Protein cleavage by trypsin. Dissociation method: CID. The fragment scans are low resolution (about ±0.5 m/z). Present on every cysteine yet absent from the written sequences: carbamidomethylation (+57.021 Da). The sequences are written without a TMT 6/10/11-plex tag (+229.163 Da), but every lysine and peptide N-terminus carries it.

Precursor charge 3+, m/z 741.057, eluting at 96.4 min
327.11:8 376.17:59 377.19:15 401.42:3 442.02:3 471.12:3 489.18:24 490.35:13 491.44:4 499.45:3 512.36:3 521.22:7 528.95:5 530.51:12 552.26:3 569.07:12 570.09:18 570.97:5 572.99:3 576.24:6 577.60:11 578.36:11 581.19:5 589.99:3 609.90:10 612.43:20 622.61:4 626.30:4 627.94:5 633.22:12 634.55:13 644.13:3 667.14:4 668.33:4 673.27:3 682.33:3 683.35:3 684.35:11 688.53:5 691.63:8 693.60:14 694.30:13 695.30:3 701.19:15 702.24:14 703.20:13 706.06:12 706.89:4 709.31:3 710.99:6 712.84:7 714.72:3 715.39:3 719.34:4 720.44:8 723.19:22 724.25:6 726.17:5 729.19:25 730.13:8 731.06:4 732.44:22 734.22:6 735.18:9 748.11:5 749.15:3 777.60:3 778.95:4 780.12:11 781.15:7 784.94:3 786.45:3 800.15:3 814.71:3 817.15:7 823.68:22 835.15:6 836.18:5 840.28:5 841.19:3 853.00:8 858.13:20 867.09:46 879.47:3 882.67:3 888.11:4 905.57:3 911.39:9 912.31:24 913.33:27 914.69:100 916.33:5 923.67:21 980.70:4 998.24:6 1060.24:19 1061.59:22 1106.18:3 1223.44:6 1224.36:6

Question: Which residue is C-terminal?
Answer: That is lysine (K).

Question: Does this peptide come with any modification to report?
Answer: No.

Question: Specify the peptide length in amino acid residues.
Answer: Length: 15 residues.

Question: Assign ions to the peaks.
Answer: y1 +K 376.17, y2 +L 489.18, y3 +S 576.24, y4 +G 633.22, y8²⁺ 581.19, y10²⁺ +GY 691.63, b3 +LWD 644.13, b5 +PV 840.28, b7 +GY 1060.24, b7²⁺ 530.51, b8 +Y 1223.44, b8²⁺ 612.43, b9²⁺ +Y 693.60, b12²⁺ +SDG 823.68, b13²⁺ +S 867.09, b14²⁺ +L 923.67, b4-H2O 723.19, b14-H2O²⁺ 914.69, precursor-H2O³⁺ 735.18, y1 isotope 377.19, b4-H2O isotope 724.25, b5 isotope 841.19, b8 isotope 1224.36

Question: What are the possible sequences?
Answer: LWDPVGYYYSDGSLK
Confidence: 99%

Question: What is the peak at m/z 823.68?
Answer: m/z 823.68 is due to b12²⁺, that is, the first 12 residues (LWDPVGYYYSDG), charge 2+.

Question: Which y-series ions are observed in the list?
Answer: y1, y2, y3, y4, y8 and y10.

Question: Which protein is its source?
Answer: Semaphorin-4C (Sema4c, Q64151), residues 731 to 745.

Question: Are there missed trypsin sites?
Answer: No missed sites.